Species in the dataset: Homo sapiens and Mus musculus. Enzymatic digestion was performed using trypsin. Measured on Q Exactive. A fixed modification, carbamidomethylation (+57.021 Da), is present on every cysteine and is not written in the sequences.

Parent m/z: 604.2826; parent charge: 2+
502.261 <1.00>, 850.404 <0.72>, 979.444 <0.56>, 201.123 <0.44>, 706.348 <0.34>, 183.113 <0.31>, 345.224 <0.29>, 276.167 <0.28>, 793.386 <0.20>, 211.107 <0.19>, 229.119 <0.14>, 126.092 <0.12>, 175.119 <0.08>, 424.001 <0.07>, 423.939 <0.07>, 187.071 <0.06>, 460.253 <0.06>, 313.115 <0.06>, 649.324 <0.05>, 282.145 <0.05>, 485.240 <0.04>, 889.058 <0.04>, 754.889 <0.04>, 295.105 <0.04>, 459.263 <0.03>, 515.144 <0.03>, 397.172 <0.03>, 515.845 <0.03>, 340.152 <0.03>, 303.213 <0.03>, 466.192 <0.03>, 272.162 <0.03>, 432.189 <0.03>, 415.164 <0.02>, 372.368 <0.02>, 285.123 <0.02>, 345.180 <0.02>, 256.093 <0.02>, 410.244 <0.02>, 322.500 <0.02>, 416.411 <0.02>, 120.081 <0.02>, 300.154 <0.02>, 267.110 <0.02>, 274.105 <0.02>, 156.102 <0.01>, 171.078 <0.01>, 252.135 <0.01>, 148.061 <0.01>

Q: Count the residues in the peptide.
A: Peptide length = 11 residues.

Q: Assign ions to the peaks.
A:
120.08	immonium F
175.12	y1
187.07	int(EG)
201.12	a2
211.11	b2-H2O
229.12	b2
256.09	int(EGS-H2O)
274.11	int(EGS)
276.17	y2
340.15	b3-H2O
397.17	b4-H2O
485.24	y4-NH3
502.26	y4
649.32	y5
706.35	y6
793.39	y7
850.40	y8
979.44	y9

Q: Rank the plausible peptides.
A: EVEGSGFPETR 99%

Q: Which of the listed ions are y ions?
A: y1, y2, y4, y5, y6, y7, y8 and y9.

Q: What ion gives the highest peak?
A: The ion observed at m/z 502.261 is y4. It represents the last 4 residues (PETR), charge 1+.